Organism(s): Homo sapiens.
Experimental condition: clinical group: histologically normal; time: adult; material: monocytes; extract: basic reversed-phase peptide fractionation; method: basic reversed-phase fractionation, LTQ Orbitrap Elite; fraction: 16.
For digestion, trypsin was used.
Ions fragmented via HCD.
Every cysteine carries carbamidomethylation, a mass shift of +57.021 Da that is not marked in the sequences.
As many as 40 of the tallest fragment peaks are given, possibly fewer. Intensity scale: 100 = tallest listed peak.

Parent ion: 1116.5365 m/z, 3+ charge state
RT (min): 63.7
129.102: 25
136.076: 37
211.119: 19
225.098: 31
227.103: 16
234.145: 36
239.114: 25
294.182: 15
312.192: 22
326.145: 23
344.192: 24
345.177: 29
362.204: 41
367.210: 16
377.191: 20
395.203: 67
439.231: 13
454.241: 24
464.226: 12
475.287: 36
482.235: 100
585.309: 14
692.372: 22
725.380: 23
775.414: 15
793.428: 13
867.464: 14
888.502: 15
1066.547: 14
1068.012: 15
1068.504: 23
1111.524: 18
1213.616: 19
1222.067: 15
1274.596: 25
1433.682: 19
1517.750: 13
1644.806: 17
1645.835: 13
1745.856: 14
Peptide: (+43.01)-ITHSPLTICFPEYTGANKYDEAASYIQSK (very strong, 99%)
Elemental formula: C149H223N37O49S
Calculated monoisotopic mass: 3346.5816 Da
Matched intensity: 92%
Bond coverage: 15 of 28
Protein match: Guanine nucleotide-binding protein G(i) subunit alpha-2 (GNAI2, P04899)
Species: Homo sapiens
Peaks accounted for: y2 at 234.145 | y3 at 362.204 | y4 at 475.287 | y6 at 725.380 | y8 at 867.464 | y10 at 1111.524 | y11 at 1274.596 | y15 at 1644.806 | y16 at 1745.856 | y19(2+) at 1068.012 | y25(2+) at 1433.682 | b3 at 395.203 | b4 at 482.235 | b6 at 692.372 | b7 at 793.428 | b9 at 1066.547 | b10 at 1213.616 | y3-H2O at 344.192 | y3-NH3 at 345.177 | b3-H2O at 377.191 | b4-H2O at 464.226 | b7-H2O at 775.414 | b8-H2O at 888.502 | a1 at 129.102 | a3 at 367.210 | a4 at 454.241 | int. TH-CO at 211.119 | int. HS at 225.098 | int. PE at 227.103 | int. TH at 239.114 | int. PLT-H2O at 294.182 | int. PLT at 312.192 | int. THS at 326.145 | int. PLTIC at 585.309 | imm(Y) at 136.076